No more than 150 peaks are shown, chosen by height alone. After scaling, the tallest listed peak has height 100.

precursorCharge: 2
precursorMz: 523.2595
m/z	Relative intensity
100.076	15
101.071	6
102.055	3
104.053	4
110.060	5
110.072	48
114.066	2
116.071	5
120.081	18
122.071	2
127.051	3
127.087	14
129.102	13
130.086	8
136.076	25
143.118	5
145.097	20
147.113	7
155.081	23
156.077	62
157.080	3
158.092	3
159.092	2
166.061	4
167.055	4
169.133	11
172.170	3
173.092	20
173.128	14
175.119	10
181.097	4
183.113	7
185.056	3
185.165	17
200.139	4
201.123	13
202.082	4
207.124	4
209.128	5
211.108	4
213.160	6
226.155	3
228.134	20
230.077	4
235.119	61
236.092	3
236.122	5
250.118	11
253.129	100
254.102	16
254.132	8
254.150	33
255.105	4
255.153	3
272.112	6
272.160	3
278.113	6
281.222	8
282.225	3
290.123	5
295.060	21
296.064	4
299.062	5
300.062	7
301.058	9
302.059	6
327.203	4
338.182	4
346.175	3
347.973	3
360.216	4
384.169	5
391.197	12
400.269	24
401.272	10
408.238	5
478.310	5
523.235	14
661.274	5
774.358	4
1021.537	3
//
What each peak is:
156.08,y1
253.13,y2
384.17,y3
661.27,y5
774.36,y6
173.09,b2
272.16,b3
235.12,y2-H2O
155.08,b2-H2O
254.15,b3-H2O
145.10,a2
173.13,int. TV-CO
183.11,int. TV-H2O
185.17,int. VL-CO
200.14,int. LN-CO
201.12,int. TV
213.16,int. VL
228.13,int. LN
250.12,int. NY-CO
278.11,int. NY
327.20,int. VLN
391.20,int. LNY
104.05,M immonium
110.07,H immonium
136.08,Y immonium
157.08,y1 M+1
236.12,y2-H2O M+1
254.13,y2 M+1
255.15,b3-H2O M+1
Rank 1: ATVLNYMPH (confidence 99%)
Formula: C47H72N12O13S; Theoretical neutral mass: 1044.5063 Da; Mass error: -1.7 ppm; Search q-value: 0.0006; Observed mass: 1044.504 Da; Specificity: one end was not made by the enzyme; Order not shown by the fragments: A1-T2, N5-Y6

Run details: Derived from Rattus norvegicus. Recorded for this sample: method: nanoLC-MS/MS, data-dependent acquisition, label-free. Digested with trypsin.